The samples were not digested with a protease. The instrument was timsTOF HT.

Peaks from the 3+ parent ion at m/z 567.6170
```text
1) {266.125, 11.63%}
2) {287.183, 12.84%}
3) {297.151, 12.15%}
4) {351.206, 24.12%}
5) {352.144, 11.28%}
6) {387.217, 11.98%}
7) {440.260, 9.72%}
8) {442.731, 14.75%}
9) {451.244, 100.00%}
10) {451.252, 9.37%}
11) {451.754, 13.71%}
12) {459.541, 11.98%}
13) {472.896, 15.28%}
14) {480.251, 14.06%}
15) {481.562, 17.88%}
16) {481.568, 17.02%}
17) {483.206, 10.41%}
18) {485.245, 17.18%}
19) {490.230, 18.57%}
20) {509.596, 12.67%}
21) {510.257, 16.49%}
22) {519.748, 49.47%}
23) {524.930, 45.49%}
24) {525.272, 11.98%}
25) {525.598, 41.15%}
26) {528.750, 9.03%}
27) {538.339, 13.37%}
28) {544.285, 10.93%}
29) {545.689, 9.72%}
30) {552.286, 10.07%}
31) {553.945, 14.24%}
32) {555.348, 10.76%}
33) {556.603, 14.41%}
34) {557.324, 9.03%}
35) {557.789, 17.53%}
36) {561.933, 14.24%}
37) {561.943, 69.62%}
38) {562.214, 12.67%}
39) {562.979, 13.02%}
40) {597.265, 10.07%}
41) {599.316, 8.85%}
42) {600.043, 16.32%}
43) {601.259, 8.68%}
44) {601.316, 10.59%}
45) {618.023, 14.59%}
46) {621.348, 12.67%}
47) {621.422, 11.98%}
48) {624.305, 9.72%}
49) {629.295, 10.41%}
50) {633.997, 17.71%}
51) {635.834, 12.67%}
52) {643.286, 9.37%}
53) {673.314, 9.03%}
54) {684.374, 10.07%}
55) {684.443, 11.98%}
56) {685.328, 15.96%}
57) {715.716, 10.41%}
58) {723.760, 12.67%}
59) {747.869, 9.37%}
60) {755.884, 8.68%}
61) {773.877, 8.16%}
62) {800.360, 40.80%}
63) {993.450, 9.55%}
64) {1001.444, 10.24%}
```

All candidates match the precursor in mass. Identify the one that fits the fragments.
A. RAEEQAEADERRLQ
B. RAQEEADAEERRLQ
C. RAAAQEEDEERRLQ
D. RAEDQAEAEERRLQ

(B)
Ion matches (b and y): 4 for A, 8 for B, 2 for C and 4 for D.

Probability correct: 0.99
Labelled peaks:
y5++: 351.206
y7-NH3++: 442.731
y7++: 451.244
b4: 485.245
y9++: 544.285
parent-NH3+++: 561.943
b5-NH3: 597.265
b11++: 643.286
y11++: 673.314
y5-NH3: 684.374
b6: 685.328
b7: 800.360